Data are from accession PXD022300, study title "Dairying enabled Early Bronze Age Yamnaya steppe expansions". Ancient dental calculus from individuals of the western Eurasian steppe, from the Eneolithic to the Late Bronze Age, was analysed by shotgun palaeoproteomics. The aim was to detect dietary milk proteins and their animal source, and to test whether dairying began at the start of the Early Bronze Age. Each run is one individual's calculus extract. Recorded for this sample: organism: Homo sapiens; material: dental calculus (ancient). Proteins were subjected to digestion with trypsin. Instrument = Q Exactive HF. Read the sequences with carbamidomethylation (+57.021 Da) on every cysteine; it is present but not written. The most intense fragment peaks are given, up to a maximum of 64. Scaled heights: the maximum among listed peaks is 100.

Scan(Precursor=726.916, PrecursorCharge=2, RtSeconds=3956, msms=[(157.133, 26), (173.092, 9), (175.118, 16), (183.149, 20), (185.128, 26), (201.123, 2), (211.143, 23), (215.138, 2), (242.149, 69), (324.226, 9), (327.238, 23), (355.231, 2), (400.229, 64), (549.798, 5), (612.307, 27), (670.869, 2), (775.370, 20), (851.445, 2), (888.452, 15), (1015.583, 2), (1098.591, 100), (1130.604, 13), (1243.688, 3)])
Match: AIGLPLLYPDPQR - 0.99
Modified residues: none; Elemental formula: C68H109N17O18; Calculated monoisotopic mass: 1451.8136 Da; Share of listed intensity explained: 92%; Bonds covered: 8 of 12; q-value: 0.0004; Measured neutral mass: 1451.817 Da; Order taken from the database: A1-I2, P5-L6, P9-D10, P11-Q12
Marked peaks: 175.118 (y1), 400.229 (y3), 612.307 (y5), 775.370 (y6), 888.452 (y7), 1098.591 (y9), 549.798 (y9(2+)), 185.128 (b2), 242.149 (b3), 355.231 (b4), 157.133 (a2), 327.238 (a4), 183.149 (internal-LP-CO), 211.143 (internal-LP), 324.226 (internal-LPL)